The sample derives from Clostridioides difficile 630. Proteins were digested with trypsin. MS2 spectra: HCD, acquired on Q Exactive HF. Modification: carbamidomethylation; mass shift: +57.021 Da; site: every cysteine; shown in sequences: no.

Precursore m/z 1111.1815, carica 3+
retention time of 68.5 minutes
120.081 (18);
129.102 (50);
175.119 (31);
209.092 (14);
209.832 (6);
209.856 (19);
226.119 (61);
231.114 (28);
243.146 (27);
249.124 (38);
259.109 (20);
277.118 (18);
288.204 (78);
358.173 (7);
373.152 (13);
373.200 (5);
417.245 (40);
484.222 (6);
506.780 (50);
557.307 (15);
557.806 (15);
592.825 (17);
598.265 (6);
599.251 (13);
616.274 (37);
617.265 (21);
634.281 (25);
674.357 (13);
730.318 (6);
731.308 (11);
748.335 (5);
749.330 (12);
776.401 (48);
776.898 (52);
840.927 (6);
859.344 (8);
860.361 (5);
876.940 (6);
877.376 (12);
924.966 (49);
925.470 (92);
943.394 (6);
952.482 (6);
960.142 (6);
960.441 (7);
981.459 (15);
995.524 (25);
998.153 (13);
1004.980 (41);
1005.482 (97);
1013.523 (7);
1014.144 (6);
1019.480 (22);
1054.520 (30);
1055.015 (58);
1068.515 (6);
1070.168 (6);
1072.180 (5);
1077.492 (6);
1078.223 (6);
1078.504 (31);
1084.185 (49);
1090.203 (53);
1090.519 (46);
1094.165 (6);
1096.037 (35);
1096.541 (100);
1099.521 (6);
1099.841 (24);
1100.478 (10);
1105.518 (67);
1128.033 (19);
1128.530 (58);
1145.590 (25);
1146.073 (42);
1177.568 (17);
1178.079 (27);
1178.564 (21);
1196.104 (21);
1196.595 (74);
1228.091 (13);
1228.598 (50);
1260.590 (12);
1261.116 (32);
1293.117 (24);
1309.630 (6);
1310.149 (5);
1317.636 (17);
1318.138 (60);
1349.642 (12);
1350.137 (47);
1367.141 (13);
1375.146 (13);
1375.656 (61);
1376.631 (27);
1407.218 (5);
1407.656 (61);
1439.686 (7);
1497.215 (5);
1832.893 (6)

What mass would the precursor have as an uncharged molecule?
It is 3330.523 Da, since (m/z − 1.00728) × 3 gives that value.

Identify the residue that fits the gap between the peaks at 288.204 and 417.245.
With a residue mass of 129.043, glutamate (E) matches the gap of 129.041.

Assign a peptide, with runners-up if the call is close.
1. EFNKDNETVM(+15.99)VCPAEGFYATPGLGRDEIR, 0.99

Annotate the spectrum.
[(120.08, "imm F"), (175.12, "y1"), (249.12, "a2"), (259.11, "b2-H2O"), (277.12, "b2"), (288.20, "y2"), (358.17, "int. NKD"), (373.15, "b3-H2O"), (373.20, "y6++"), (417.25, "y3"), (506.78, "y9++"), (557.31, "y10++"), (557.81, "y10++ 13C"), (592.83, "y11++"), (616.27, "b5-H2O"), (617.27, "b5-NH3"), (634.28, "b5"), (674.36, "y12++"), (730.32, "b6-H2O"), (731.31, "b6-NH3"), (748.34, "b6"), (776.40, "y14++"), (776.90, "y14++ 13C"), (840.93, "y15++"), (877.38, "b7"), (924.97, "y17++"), (925.47, "y17++ 13C"), (995.52, "y9-NH3"), (1004.98, "y18++"), (1005.48, "y18++ 13C"), (1054.52, "y19++"), (1055.02, "y19++ 13C"), (1077.49, "b9"), (1096.04, "y20-CH4SO++"), (1105.52, "p-NH3+++"), (1128.03, "y20++"), (1177.57, "y21++"), (1178.08, "y21++ 13C"), (1228.09, "y22++"), (1317.64, "y24-CH4SO++"), (1349.64, "y24++")]

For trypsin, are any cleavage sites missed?
No cut occurred after K4 and R25, so the count is 2.

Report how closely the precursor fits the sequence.
-1.8 ppm, based on a calculated m/z of 1111.1835.

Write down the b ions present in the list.
b2, b5, b6, b7 and b9.

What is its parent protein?
Aminotransferase (aspB, Q18BK6), residues 341 to 369.